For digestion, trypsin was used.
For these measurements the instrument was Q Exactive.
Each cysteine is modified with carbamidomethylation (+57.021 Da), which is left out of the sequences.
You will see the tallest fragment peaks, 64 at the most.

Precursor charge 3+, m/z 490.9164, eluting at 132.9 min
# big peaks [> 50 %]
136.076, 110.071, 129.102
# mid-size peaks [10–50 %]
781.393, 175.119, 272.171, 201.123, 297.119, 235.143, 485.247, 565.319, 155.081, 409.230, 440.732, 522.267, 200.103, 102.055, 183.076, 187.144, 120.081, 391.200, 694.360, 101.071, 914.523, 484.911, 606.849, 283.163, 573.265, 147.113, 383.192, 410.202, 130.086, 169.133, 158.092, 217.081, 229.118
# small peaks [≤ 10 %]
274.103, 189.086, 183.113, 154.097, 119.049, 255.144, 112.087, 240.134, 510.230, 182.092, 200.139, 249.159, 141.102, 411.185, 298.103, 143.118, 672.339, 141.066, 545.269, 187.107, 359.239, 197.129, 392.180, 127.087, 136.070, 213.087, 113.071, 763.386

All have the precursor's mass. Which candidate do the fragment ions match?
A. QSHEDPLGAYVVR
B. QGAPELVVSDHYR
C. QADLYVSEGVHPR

Answer: C, QADLYVSEGVHPR. The matched b and y ions number 1 for A, 1 for B and 11 for C.

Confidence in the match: very strong
Peak labels: y1 175.119, y2 272.171, y3 409.230, y5 565.319, y5^2+ 283.163, y6 694.360, y7 781.393, y7^2+ 391.200, y8^2+ 440.732, y9^2+ 522.267, b2 200.103, y1-NH3 158.092, y2-NH3 255.144, y7-H2O 763.386, b2-H2O 182.092, b2-NH3 183.076, b3-H2O 297.119, b3-NH3 298.103, b4-H2O 410.202, b4-NH3 411.185, b5-H2O 573.265, b6-H2O 672.339, a1 101.071, p-H2O^3+ 484.911, VS internal 187.107, SE-CO internal 189.086, DL-CO internal 201.123, SE internal 217.081, DL internal 229.118, SEG internal 274.103, DLY internal 392.180, imm(E) 102.055, imm(H) 110.071, imm(R-NH3) 112.087, imm(Y) 136.076, p-H2O^3+ iso1 485.247